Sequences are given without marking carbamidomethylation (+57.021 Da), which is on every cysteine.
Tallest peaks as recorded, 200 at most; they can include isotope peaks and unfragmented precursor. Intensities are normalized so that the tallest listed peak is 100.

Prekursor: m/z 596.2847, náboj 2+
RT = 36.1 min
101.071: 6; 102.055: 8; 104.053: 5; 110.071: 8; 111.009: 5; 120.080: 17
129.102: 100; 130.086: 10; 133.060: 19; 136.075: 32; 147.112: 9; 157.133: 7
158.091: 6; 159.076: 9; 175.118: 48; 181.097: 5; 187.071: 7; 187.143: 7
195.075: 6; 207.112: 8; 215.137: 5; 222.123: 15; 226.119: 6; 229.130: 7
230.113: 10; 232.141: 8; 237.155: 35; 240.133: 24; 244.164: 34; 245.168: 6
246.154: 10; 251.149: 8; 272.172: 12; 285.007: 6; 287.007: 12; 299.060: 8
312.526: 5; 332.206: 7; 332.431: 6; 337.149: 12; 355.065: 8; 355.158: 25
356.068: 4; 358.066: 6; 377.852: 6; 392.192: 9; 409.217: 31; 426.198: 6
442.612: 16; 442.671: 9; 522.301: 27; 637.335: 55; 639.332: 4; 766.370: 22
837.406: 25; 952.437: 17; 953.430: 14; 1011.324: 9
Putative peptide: (pyro)-QKDAEDIYAR (very high)
Elemental formula: C51H78N14O19; Theoretical neutral mass: 1190.5568 Da; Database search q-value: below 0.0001; Source protein: Probable tRNA sulfurtransferase (thiI, A0AA87TEW9); Residues: 358-367; Observed mass: 1190.555 Da; Stretches of unproven order: Q1-K2
Peak annotations: y5 (637.335), y1 (175.118), Imm-Y (136.075), y3 (409.217), y4 (522.301), b3 (355.158), y7 (837.406), b2 (240.133), y6 (766.370), y8 (952.437), b2-H2O (222.123), b3-H2O (337.149), y2 (246.154), int. DA-CO (159.076), y3-NH3 (392.192), Imm-E (102.055), int. DA (187.071), y2-NH3 (229.130), Imm-Q (101.071), y1-NH3 (158.091), b4 (426.198)

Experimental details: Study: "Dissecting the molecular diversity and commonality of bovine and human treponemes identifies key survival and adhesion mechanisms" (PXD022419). Experimental condition: material: cell pellet. Peptides were produced with trypsin as the protease. Measured on Q Exactive.